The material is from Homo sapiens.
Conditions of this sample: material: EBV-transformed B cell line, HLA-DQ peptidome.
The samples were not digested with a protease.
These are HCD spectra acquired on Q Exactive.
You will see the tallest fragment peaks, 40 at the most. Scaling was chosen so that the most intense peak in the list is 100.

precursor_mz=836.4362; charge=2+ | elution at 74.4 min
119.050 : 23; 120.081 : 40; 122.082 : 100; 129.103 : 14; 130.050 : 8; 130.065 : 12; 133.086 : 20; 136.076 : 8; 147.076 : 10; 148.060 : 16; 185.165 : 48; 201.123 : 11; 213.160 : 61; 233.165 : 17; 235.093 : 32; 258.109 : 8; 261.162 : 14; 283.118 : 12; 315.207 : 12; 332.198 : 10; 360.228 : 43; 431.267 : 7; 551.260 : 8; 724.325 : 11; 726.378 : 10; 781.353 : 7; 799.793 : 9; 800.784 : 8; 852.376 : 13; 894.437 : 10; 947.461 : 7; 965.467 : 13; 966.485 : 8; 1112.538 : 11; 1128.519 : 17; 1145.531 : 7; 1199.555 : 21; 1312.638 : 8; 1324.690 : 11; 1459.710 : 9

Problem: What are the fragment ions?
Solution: 213.160 -> b2+, 185.165 -> a2+, 360.228 -> b3+, 120.081 -> F immonium, 235.093 -> y2+, 1199.555 -> y11+, 1128.519 -> y10+, 233.165 -> internal FL-CO, 148.060 -> y1+, 261.162 -> internal FL, 1324.690 -> b12+, 201.123 -> internal LS, 332.198 -> internal FLA, 726.378 -> y6+, 1459.710 -> y13+, 1312.638 -> y12+, 130.050 -> y1-H2O+, 431.267 -> internal VFLA

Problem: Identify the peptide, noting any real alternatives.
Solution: LVFLATEGDHLQLSE
Probability correct: 0.99

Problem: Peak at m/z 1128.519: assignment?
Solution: m/z 1128.519, ion y10+, the last 10 residues (TEGDHLQLSE), charge 1+.

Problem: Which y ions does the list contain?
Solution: y1, y2, y6, y10, y11, y12 and y13.